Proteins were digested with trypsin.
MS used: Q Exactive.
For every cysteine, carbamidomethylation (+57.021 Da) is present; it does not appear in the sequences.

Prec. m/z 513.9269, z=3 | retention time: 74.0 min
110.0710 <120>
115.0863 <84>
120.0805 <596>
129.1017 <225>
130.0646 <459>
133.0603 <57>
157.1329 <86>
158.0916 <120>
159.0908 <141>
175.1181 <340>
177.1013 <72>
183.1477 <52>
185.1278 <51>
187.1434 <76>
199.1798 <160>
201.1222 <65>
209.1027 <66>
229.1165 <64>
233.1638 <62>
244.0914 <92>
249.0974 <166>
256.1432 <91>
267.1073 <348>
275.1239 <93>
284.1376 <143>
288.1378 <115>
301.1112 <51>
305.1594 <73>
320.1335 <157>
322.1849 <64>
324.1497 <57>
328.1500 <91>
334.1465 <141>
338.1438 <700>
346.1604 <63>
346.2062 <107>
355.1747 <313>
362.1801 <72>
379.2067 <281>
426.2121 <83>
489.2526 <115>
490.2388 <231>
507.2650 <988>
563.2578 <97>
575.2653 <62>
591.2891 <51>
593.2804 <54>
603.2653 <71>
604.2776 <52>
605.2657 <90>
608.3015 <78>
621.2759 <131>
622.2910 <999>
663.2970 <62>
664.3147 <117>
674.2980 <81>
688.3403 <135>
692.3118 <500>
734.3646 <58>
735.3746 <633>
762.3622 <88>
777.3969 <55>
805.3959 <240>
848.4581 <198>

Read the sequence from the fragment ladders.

Precursor at m/z 513.9269 and 3+, hence neutral mass 1538.759 Da.

Start at 19.018 (water plus a proton) and follow the y series from the C-terminus:
y1 175.1181: +156.1003 = R
y2 322.1849: +147.0668 = F
y3 379.2067: +57.0218 = G
y4 507.2650: +128.0583 = Q
y5 622.2910: +115.0260 = D
y6 735.3746: +113.0836 = L/I
y7 848.4581: +113.0835 = L/I
Going from the last y ion to the whole peptide (MH+): 691.31 = a stretch that the mass alone does not identify

Beginning at a proton (1.007), read the b ions from the N-terminus:
b2 267.1073: +266.1000 = maybe E + H; order not shown
b3 338.1438: +71.0365 = A
b5 621.2759: +283.1321 = maybe P + W; order not shown
b6 692.3118: +71.0359 = A
b7 805.3959: +113.0841 = L/I

That gives [gap 266.1000]A[gap 283.1321]ALLDQGFR; these steps do not settle the rest. Read L as L or I.

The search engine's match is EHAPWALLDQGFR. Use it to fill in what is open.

266.1000 = EH (calculated 266.102)
283.1321 = PW (calculated 283.132)
Its calculated mass is 1538.763 Da, and the precursor gives 1538.759.

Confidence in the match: 99%
Annotated peaks:
110.0710	imm(H)
120.0805	imm(F)
157.1329	int AL-CO
158.0916	y(1)-NH3
159.0908	imm(W)
175.1181	y(1)
185.1278	int AL
201.1222	int LD-CO
209.1027	int HA
229.1165	int LD
244.0914	int DQ
249.0974	b(2)-H2O
256.1432	int PW-CO
267.1073	b(2)
284.1376	int PW
301.1112	int DQG
305.1594	y(2)-NH3
320.1335	b(3)-H2O
322.1849	y(2)
338.1438	b(3)
355.1747	int APW
362.1801	y(3)-NH3
379.2067	y(3)
426.2121	int APWA
489.2526	y(4)-H2O
490.2388	y(4)-NH3
507.2650	y(4)
593.2804	a(5)
603.2653	b(5)-H2O
604.2776	y(5)-H2O
605.2657	y(5)-NH3
621.2759	b(5)
622.2910	y(5)
664.3147	a(6)
674.2980	b(6)-H2O
692.3118	b(6)
735.3746	y(6)
777.3969	a(7)
805.3959	b(7)
848.4581	y(7)
Probable co-eluting peptide: HHAPYGVFEGMTIFDAGAK [z=4] - b(2) 275.1239, b(3) 346.1604, y(4) 346.2062, y(6) 608.3015, b(6) 663.2970, b(7) 762.3622